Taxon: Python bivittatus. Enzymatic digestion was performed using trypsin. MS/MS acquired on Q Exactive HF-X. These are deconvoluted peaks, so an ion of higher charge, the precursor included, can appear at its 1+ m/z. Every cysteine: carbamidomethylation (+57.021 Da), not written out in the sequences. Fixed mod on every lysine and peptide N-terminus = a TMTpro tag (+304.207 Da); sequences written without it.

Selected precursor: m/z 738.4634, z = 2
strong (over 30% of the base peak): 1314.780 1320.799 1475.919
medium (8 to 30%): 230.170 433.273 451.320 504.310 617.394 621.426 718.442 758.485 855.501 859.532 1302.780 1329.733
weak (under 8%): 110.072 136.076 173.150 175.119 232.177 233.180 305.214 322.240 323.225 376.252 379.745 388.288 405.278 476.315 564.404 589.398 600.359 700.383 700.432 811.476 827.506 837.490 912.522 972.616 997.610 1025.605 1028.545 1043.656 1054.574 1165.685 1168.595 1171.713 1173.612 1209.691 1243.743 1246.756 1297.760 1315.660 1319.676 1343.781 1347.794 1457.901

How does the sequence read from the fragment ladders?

Precursor: m/z 738.4634; charge: 2+; neutral mass: 1474.912 Da.

y series read C-terminus first; origin at water plus a proton (19.018):
y1 451.320: +432.302 = K(+304.21)
y2 564.404: +113.084 = L/I
y3 621.426: +57.022 = G
y4 758.485: +137.059 = H
y5 859.532: +101.047 = T
y6 972.616: +113.084 = L/I
y7 1043.656: +71.040 = A
Spacing between the final y ion and MH+: 432.26 = Q with the terminal +304.21

b ladder from the N-terminus, baseline proton = 1.007:
b1 433.273: +432.266 = Q with the terminal +304.21
b2 504.310: +71.037 = A
b3 617.394: +113.084 = L/I
b4 718.442: +101.048 = T
b5 855.501: +137.059 = H
b6 912.522: +57.021 = G
b7 1025.605: +113.083 = L/I
How far from the last b ion to MH+ minus water? 432.30 = K(+304.21)

The sequence assigned to this spectrum is QALTHGLK, and its computed mass is 1474.912 Da. Note that the steps do not separate L from I.

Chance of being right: 99%
Explained peaks: 110.072: imm(H) | 305.214: tag ion | 379.745: y4(2+) | 405.278: a1 | 433.273: b1 | 451.320: y1 | 476.315: a2 | 504.310: b2 | 564.404: y2 | 589.398: a3 | 617.394: b3 | 621.426: y3 | 700.432: b4-H2O | 718.442: b4 | 758.485: y4 | 827.506: a5 | 837.490: b5-H2O | 855.501: b5 | 859.532: y5 | 912.522: b6 | 972.616: y6 | 997.610: a7 | 1025.605: b7 | 1043.656: y7 | 1475.919: precursor